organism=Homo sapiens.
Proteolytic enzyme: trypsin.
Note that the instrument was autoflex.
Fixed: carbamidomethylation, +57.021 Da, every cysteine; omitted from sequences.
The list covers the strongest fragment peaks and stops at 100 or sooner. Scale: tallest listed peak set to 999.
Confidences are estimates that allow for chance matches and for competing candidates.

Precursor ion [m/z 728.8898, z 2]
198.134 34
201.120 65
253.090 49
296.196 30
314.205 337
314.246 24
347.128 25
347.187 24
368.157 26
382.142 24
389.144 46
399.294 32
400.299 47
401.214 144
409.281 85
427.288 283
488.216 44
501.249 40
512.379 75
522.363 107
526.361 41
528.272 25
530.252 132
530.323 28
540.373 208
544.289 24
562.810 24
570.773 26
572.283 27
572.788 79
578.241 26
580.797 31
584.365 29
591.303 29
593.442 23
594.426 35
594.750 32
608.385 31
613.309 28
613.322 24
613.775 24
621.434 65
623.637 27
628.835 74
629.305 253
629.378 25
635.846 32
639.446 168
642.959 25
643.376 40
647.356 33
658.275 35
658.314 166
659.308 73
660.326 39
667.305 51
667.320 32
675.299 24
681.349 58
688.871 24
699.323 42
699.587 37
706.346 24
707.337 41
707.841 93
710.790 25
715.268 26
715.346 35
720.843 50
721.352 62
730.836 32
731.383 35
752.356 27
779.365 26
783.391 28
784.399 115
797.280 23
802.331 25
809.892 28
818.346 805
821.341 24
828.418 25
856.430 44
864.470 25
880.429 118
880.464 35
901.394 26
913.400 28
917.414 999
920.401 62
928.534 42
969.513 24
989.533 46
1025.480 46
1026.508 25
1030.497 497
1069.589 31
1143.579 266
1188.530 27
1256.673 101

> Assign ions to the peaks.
{"401.214": "y3", "530.252": "y4", "658.314": "y5", "818.346": "y6", "917.414": "y7", "1030.497": "y8", "1143.579": "y9", "1256.673": "y10", "628.835": "y10^2+", "201.120": "b2", "314.205": "b3", "427.288": "b4", "540.373": "b5", "639.446": "b6", "296.196": "b3-H2O", "409.281": "b4-H2O", "522.363": "b5-H2O", "621.434": "b6-H2O", "399.294": "a4", "512.379": "a5", "501.249": "internal LVCQ"}

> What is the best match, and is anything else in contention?
SLLLLVCQEPER
Estimated confidence: near certain, 99%
Competing matches: n/a

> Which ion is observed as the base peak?
At m/z 917.414 the ion is y7, which denotes the last 7 residues (VCQEPER), charge 1+.

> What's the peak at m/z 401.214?
The identity of the m/z 401.214 peak is y3: the last 3 residues (PER), charge 1+.

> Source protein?
Epidermal growth factor receptor kinase substrate 8-like protein 1 (EPS8L1, Q8TE68), residues 118 to 129.

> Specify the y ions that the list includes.
y3, y4, y5, y6, y7, y8, y9 and y10.